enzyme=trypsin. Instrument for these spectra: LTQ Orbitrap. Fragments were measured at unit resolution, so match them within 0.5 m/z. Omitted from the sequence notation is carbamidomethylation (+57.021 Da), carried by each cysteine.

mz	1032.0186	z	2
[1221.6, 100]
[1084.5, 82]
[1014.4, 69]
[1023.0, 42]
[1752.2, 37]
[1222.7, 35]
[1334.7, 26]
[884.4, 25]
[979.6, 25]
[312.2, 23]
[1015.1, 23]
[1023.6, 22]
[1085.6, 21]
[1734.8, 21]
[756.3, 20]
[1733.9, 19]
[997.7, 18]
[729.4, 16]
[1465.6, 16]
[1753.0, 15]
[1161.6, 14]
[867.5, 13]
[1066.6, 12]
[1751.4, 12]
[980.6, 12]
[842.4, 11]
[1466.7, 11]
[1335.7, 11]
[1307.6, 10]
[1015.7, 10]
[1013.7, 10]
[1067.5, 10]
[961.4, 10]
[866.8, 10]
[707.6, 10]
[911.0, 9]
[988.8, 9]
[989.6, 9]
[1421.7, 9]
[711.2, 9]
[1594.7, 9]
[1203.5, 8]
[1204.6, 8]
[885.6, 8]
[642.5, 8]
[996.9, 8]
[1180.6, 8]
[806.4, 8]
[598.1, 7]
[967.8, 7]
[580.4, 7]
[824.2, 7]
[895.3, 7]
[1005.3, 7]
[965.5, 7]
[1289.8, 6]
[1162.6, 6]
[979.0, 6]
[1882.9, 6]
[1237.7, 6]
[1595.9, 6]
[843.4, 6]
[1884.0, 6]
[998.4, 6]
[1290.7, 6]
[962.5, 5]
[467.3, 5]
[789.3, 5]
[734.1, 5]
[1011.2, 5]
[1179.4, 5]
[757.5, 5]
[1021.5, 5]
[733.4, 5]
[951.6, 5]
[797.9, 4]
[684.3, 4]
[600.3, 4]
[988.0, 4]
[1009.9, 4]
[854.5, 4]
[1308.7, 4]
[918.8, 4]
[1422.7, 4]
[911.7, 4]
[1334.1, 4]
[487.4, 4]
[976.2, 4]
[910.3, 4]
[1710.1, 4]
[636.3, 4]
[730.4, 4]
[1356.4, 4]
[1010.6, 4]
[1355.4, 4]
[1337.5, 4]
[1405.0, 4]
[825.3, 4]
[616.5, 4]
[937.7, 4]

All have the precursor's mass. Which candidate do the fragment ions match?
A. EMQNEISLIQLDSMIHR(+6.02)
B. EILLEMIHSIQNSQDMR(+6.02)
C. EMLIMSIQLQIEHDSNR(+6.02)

B, i.e. EILLEMIHSIQNSQDMR(+6.02). For the b and y ions, the match counts are 4 for A, 26 for B and 5 for C.

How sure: very high, 99%
Interpreted peaks: y2 (312.2); b5-H2O (580.4); b6-H2O (711.2); b6 (729.4); b6 M+1 (730.4); y12^2 (733.4); y6 (756.3); y6 M+1 (757.5); y13^2 (797.9); b7 (842.4); b7 M+1 (843.4); y14^2 (854.5); y7-NH3 or b15-H2O^2 (867.5); y7 (884.4); y7 M+1 (885.6); y15^2 (911.0); a8 (951.6); b8-H2O (961.4); b8-H2O M+1 (962.5); b8 (979.6); b8 M+1 (980.6); y8 (997.7); parent-H2O^2 (1023.0); b9 (1066.6); b9 M+1 (1067.5); y9 (1084.5); y9 M+1 (1085.6); b10-H2O (1161.6); b10-H2O M+1 (1162.6); y10-H2O (1203.5); y10 (1221.6); y10 M+1 (1222.7); b11-H2O (1289.8); b11 (1307.6); b11 M+1 (1308.7); y11 (1334.7); y11 M+1 (1335.7); b12 (1421.7); b12 M+1 (1422.7); y12 (1465.6); y12 M+1 (1466.7); y13 (1594.7); y13 M+1 (1595.9); b15-H2O (1733.9); b15 (1752.2); b15 M+1 (1753.0); b16 (1882.9); b16 M+1 (1884.0)